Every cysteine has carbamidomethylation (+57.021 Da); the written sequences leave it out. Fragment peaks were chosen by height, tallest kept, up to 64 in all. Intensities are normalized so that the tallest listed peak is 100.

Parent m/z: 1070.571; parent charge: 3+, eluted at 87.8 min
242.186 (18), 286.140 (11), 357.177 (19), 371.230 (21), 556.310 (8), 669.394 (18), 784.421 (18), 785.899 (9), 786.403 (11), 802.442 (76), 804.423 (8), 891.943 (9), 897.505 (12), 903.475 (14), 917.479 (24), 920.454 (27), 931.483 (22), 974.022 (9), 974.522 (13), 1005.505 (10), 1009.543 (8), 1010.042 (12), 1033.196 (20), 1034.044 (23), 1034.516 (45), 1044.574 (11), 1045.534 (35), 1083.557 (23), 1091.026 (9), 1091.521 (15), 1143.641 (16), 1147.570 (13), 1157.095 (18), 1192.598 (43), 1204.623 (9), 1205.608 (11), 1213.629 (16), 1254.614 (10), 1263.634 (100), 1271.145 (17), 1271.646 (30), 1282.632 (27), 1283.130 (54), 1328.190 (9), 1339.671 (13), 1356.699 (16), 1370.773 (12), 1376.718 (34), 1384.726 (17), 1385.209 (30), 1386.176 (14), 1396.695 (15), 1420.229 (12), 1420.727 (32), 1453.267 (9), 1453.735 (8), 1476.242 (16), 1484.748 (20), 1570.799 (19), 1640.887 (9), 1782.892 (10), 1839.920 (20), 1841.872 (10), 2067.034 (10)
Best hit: IKEAGGIDLFVGGIGPDGHIAFNEPGSSLVSR (prob. 90%)
Formula: C143H225N39O45
Monoisotopic mass: 3208.6517 Da
Explained intensity: 65%
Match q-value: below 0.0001
Organism: Homo sapiens
Neutral mass: 3208.691 Da
Order not fixed by the main ion series: I1-K2, A4-G6, G13-I14, P16-D17, G18-H19, P25-R32
Peak assignments:
242.186 18 b2
286.140 11 internal GID
357.177 19 unknown
371.230 21 b3
556.310 8 b6
669.394 18 b7
784.421 18 b8
785.899 9 y15++
786.403 11 y15++ M+1
802.442 76 y8
804.423 8 unknown
891.943 9 y17++
897.505 12 b9
903.475 14 unknown
917.479 24 b19++
920.454 27 y18++
931.483 22 y9
974.022 9 b20++
974.522 13 b20++ M+1
1005.505 10 y20++
1009.543 8 b21++
1010.042 12 b21++ M+1
1033.196 20 unknown
1034.044 23 unknown
1034.516 45 unknown
1044.574 11 b10
1045.534 35 y10
1083.557 23 y22++
1091.026 9 unknown
1091.521 15 unknown
1143.641 16 b11
1147.570 13 unknown
1157.095 18 y23++
1192.598 43 y11
1204.623 9 b24++
1205.608 11 unknown
1213.629 16 y24++
1254.614 10 unknown
1263.634 100 y12
1271.145 17 y25++
1271.646 30 y25++ M+1
1282.632 27 unknown
1283.130 54 unknown
1328.190 9 unknown
1339.671 13 unknown
1356.699 16 unknown
1370.773 12 b14
1376.718 34 y13
1384.726 17 unknown
1385.209 30 unknown
1386.176 14 unknown
1396.695 15 unknown
1420.229 12 y29++
1420.727 32 y29++ M+1
1453.267 9 unknown
1453.735 8 unknown
1476.242 16 y30-NH3++
1484.748 20 y30++
1570.799 19 y15
1640.887 9 unknown
1782.892 10 y17
1839.920 20 unknown
1841.872 10 unknown
2067.034 10 y21

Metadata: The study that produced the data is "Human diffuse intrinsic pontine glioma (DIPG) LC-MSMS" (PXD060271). The sample was obtained from Homo sapiens. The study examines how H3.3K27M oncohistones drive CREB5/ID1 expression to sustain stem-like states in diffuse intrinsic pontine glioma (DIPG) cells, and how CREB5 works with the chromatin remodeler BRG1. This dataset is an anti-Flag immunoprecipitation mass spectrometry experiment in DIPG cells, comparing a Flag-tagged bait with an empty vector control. Recorded for this sample: material: cells; extract: anti-Flag immunoprecipitation. Protease used: trypsin. The peptide ions were fragmented by HCD; the mass spectrometer was Q Exactive HF.